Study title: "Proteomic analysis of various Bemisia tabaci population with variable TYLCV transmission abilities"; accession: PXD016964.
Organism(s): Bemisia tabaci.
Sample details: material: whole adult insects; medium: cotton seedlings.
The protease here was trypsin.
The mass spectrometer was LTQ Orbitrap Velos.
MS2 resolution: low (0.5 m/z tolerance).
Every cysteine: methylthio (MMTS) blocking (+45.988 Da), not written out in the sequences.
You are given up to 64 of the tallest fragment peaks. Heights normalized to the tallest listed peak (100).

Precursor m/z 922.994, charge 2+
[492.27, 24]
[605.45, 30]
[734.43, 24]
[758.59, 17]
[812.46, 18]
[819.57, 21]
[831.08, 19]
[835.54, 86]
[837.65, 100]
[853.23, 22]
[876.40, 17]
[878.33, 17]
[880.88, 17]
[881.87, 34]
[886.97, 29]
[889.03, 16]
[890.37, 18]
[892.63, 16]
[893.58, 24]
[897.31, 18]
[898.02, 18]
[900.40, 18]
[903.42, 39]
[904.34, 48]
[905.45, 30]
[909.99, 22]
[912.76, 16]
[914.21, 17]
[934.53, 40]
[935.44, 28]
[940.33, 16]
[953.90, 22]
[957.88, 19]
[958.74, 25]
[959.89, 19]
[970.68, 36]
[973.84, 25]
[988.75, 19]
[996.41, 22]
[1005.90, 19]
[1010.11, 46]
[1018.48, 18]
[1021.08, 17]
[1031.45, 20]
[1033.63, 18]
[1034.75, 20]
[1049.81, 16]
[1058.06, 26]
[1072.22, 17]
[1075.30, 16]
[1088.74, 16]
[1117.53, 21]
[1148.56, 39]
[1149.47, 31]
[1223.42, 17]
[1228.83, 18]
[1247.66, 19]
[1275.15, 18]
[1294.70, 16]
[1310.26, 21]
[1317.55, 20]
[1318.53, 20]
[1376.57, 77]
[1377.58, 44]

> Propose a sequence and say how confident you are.
GNPTVEVDVVTELGLFR (99%)

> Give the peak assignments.
492.27: y4
605.45: y5
734.43: y6
812.46: b8
835.54: y7
837.65: y15^2
914.21: precursor-H2O^2
934.53: y8
935.44: y8 13C
1033.63: y9
1148.56: y10
1149.47: y10 13C
1247.66: y11
1376.57: y12
1377.58: y12 13C

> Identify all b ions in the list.
b8.